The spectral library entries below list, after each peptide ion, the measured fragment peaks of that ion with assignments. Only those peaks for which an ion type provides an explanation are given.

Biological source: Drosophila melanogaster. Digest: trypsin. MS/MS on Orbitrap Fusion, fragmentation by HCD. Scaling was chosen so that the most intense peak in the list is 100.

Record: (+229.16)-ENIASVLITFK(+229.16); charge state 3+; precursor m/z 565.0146
m/z:120.081 y:5 ion:imm(F)
m/z:159.113 y:2 ion:int(SV-CO)
m/z:187.108 y:2 ion:int(SV)
m/z:187.144 y:4 ion:int(IT-CO)
m/z:197.128 y:1 ion:int(IT-H2O)
m/z:199.181 y:7 ion:int(LI-CO)
m/z:215.139 y:5 ion:int(IT)
m/z:227.175 y:3 ion:int(LI)
m/z:230.170 y:21 ion:tag ion
m/z:262.175 y:2 ion:y2++
m/z:310.212 y:2 ion:int(LIT-H2O)
m/z:328.223 y:2 ion:int(LIT)
m/z:331.218 y:1 ion:a1
m/z:359.213 y:6 ion:b1
m/z:359.249 y:1 ion:y1-NH3
m/z:360.236 y:1 ion:y4-H2O++
m/z:376.275 y:61 ion:y1
m/z:445.261 y:2 ion:a2
m/z:473.256 y:30 ion:b2
m/z:523.344 y:72 ion:y2
m/z:558.345 y:11 ion:a3
m/z:586.340 y:36 ion:b3
m/z:606.381 y:3 ion:y3-H2O
m/z:624.392 y:100 ion:y3
m/z:629.382 y:2 ion:a4
m/z:657.377 y:29 ion:b4
m/z:716.414 y:6 ion:a5
m/z:719.466 y:3 ion:y4-H2O
m/z:726.399 y:73 ion:b5-H2O
m/z:737.476 y:37 ion:y4
m/z:744.409 y:74 ion:b5
m/z:815.483 y:12 ion:a6
m/z:825.467 y:24 ion:b6-H2O
m/z:832.551 y:1 ion:y5-H2O
m/z:833.555 y:1 ion:y5-H2O 13C
m/z:843.478 y:59 ion:b6
m/z:850.560 y:8 ion:y5
m/z:928.567 y:2 ion:a7
m/z:956.562 y:27 ion:b7
Probability: 99%

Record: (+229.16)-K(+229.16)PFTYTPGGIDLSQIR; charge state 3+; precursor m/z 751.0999
m/z:136.076 y:9 ion:imm(Y)
m/z:155.082 y:7 ion:int(PG)
m/z:175.119 y:24 ion:y1
m/z:212.103 y:14 ion:int(PGG)
m/z:217.134 y:6 ion:int(PF-CO)
m/z:230.170 y:57 ion:tag ion
m/z:245.129 y:7 ion:int(PF)
m/z:271.177 y:6 ion:y2-NH3
m/z:288.203 y:6 ion:y2
m/z:294.218 y:20 ion:b1++
m/z:325.187 y:6 ion:int(PGGI)
m/z:346.176 y:7 ion:int(PFT)
m/z:416.278 y:21 ion:b3++
m/z:440.214 y:22 ion:int(PGGID)
m/z:457.797 y:8 ion:b4-H2O++
m/z:466.802 y:60 ion:b4++
m/z:503.294 y:14 ion:y4
m/z:528.296 y:12 ion:y10++
m/z:539.329 y:6 ion:b5-H2O++
m/z:548.334 y:52 ion:b5++
m/z:559.434 y:15 ion:a1
m/z:587.429 y:59 ion:b1
m/z:589.853 y:11 ion:b6-H2O++
m/z:598.858 y:41 ion:b6++
m/z:599.359 y:45 ion:b6++ 13C
m/z:616.378 y:80 ion:y5
m/z:704.406 y:9 ion:b9++
m/z:704.908 y:12 ion:b9++ 13C
m/z:731.406 y:25 ion:y6
m/z:745.432 y:9 ion:prec-NH3+++
m/z:818.462 y:12 ion:b11++
m/z:818.964 y:23 ion:b11++ 13C
m/z:831.551 y:6 ion:b3
m/z:844.491 y:6 ion:y7
m/z:901.512 y:16 ion:y8
m/z:932.598 y:11 ion:b4
m/z:958.533 y:41 ion:y9
m/z:1055.586 y:100 ion:y10
m/z:1067.666 y:6 ion:a5
m/z:1095.662 y:10 ion:b5
m/z:1156.634 y:11 ion:y11
m/z:1157.637 y:12 ion:y11 13C
m/z:1196.710 y:9 ion:b6
m/z:1197.713 y:9 ion:b6 13C
m/z:1319.698 y:6 ion:y12
m/z:1320.700 y:8 ion:y12 13C
m/z:1664.868 y:7 ion:y15
Probability: 99%

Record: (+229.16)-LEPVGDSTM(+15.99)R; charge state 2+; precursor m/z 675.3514
m/z:158.092 y:4 ion:y1-NH3
m/z:175.119 y:15 ion:y1
m/z:230.170 y:41 ion:tag ion
m/z:258.156 y:2 ion:y2-CH4SO
m/z:315.259 y:13 ion:a1
m/z:343.254 y:21 ion:b1
m/z:369.176 y:3 ion:int(PVGD)
m/z:444.301 y:11 ion:a2
m/z:446.235 y:36 ion:y4-CH4SO
m/z:472.296 y:41 ion:b2
m/z:510.234 y:4 ion:y4
m/z:569.349 y:5 ion:b3
m/z:618.284 y:3 ion:y6-CH4SO
m/z:640.423 y:7 ion:a4
m/z:643.351 y:100 ion:prec-CH4SO++
m/z:668.418 y:9 ion:b4
m/z:717.352 y:2 ion:y7-CH4SO
m/z:725.440 y:4 ion:b5
m/z:812.472 y:3 ion:a6
m/z:814.404 y:34 ion:y8-CH4SO
m/z:840.466 y:26 ion:b6
m/z:878.403 y:2 ion:y8
m/z:899.503 y:2 ion:a7
m/z:909.488 y:2 ion:b7-H2O
m/z:927.498 y:5 ion:b7
m/z:943.448 y:12 ion:y9-CH4SO
m/z:1000.551 y:3 ion:a8
m/z:1010.536 y:2 ion:b8-H2O
m/z:1028.545 y:4 ion:b8
Probability: 99%